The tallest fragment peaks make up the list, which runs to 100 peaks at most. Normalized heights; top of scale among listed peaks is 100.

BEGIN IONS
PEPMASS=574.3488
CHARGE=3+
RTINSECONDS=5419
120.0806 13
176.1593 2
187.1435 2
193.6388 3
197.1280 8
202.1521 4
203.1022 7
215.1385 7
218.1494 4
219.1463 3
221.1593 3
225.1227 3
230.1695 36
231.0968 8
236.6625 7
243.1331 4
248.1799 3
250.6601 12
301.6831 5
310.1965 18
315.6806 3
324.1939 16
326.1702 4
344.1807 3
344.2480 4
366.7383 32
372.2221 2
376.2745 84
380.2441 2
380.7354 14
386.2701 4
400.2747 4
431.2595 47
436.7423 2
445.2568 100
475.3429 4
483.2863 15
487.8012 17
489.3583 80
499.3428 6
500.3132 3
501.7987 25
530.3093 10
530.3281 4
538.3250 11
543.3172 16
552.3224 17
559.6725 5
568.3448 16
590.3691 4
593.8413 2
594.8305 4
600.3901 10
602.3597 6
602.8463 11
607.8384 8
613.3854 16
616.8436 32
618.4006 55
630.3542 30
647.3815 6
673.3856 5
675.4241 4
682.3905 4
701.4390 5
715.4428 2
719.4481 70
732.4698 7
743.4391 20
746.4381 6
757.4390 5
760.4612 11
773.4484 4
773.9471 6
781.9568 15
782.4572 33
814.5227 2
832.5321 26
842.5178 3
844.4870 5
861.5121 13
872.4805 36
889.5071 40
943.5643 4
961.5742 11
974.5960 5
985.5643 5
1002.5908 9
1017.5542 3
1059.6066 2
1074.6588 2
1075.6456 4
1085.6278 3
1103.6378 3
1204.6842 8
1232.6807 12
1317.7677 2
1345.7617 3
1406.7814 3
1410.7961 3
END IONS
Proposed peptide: (tmt)-RNFLELTELK(tmt)
Assignment confidence: 0.99
Molecular formula: C73[13C]8H135N17[15N]2O21
Intensity explained: 75%
Cleavages seen: 9 of 9
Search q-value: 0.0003
Residues the ladder does not order: none
Peak labels: 376.2745 = y1, 489.3583 = y2, 618.4006 = y3, 719.4481 = y4, 832.5321 = y5, 961.5742 = y6, 1074.6588 = y7, 386.2701 = b1, 193.6388 = b1^2, 500.3132 = b2, 250.6601 = b2^2, 647.3815 = b3, 324.1939 = b3^2, 760.4612 = b4, 380.7354 = b4^2, 889.5071 = b5, 445.2568 = b5^2, 1002.5908 = b6, 501.7987 = b6^2, 1103.6378 = b7, 552.3224 = b7^2, 1232.6807 = b8, 616.8436 = b8^2, 1345.7617 = b9, 673.3856 = b9^2, 600.3901 = y3-H2O, 701.4390 = y4-H2O, 814.5227 = y5-H2O, 943.5643 = y6-H2O, 602.3597 = y8-H2O^2, 1317.7677 = y9-H2O, 483.2863 = b2-NH3, 630.3542 = b3-NH3, 315.6806 = b3-NH3^2, 743.4391 = b4-NH3, 372.2221 = b4-NH3^2, 872.4805 = b5-NH3, 436.7423 = b5-NH3^2, 985.5643 = b6-NH3, 1085.6278 = b7-H2O, 543.3172 = b7-H2O^2, 607.8384 = b8-H2O^2, 732.4698 = a4, 861.5121 = a5, 974.5960 = a6, 1075.6456 = a7, 1204.6842 = a8, 568.3448 = precursor-H2O^3, 187.1435 = int(LT-CO), 197.1280 = int(LT-H2O), 203.1022 = int(TE-CO), 215.1385 = int(LT), 225.1227 = int(LE-H2O), 231.0968 = int(TE), 243.1331 = int(LE), 326.1702 = int(ELT-H2O), 344.1807 = int(ELT), 120.0806 = immonium F, 230.1695 = whole tag

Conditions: Taxon: Drosophila melanogaster. Recorded for this sample: run type: fraction series; strain: w1118; material: thorax (skeletal muscle), male; mixed conditions: age 1 week and 8 weeks; fraction: 4. Digestion protease: trypsin. Instrument = Orbitrap Fusion; fragmentation = HCD.